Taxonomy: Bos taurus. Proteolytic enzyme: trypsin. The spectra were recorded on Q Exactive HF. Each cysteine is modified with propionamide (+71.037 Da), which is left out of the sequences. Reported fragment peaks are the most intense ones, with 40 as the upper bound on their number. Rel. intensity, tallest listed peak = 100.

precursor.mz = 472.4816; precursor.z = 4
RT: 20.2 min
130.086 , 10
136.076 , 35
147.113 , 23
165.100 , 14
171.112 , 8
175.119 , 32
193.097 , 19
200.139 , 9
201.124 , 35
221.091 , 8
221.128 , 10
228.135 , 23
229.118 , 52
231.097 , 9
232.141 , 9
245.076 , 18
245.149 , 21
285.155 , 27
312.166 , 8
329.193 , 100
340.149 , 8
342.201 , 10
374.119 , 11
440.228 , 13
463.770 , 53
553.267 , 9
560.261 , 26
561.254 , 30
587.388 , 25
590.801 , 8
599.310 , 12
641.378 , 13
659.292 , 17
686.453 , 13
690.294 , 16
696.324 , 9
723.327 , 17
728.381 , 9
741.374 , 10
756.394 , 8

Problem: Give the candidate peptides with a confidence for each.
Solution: KTSEDEPSEKDALQPGR
Estimated probability: 99%

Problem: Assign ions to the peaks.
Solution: 165.100 y3^2 | 175.119 y1 | 232.141 y2 | 312.166 y3-17 | 329.193 y3 | 374.119 internal-EDE | 440.228 y4-17 | 553.267 y15^3 | 561.254 b5 | 590.801 y11-17^2 | 599.310 y11^2 | 641.378 y6 | 659.292 b12^2 | 690.294 b6 | 756.394 y7

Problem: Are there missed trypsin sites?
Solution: After K1 and K10; 2 in total.

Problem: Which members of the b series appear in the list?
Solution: b5, b6 and b12.

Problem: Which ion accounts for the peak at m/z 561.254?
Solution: The peak at m/z 561.254 belongs to b5, i.e. the first 5 residues (KTSED), charge 1+.

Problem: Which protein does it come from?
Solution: Fructose-1,6-bisphosphatase isozyme 2 (FBP2, Q2KJJ9), residues 142 to 158.